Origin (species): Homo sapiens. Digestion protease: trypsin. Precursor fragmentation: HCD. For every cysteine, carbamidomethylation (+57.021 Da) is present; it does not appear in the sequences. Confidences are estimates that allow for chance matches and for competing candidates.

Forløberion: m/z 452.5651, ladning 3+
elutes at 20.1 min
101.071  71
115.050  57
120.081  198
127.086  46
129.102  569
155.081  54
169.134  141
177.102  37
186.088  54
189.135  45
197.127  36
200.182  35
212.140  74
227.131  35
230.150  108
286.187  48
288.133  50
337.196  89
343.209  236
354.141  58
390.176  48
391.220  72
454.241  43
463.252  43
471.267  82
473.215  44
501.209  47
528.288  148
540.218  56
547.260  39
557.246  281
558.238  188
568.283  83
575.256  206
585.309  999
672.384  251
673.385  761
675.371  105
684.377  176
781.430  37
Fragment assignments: 101.07 [Q immonium]; 115.05 [int. GG]; 120.08 [F immonium]; 127.09 [int. GP-CO]; 155.08 [int. GP]; 169.13 [int. PV-CO]; 177.10 [a2]; 186.09 [int. GQ]; 189.14 [y1]; 197.13 [int. PV]; 286.19 [y2]; 343.21 [y3]; 390.18 [b4]; 391.22 [y8++]; 454.24 [y4-NH3]; 471.27 [y4]; 501.21 [b6-NH3]; 528.29 [y5]; 547.26 [a7]; 557.25 [b7-H2O]; 568.28 [y6-NH3]; 575.26 [b7]; 585.31 [y6]; 684.38 [y7]; 781.43 [y8]
Matches:
1. FGQGGAGPVGGQGPR(me): 99%
Modified residues: methylation on R15
Chemical formula: C58H90N20O18
Intensity explained: 57%
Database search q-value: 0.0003
From protein: Splicing factor, proline- and glutamine-rich (SFPQ, P23246)
Residues: 667-681
Taxon: Homo sapiens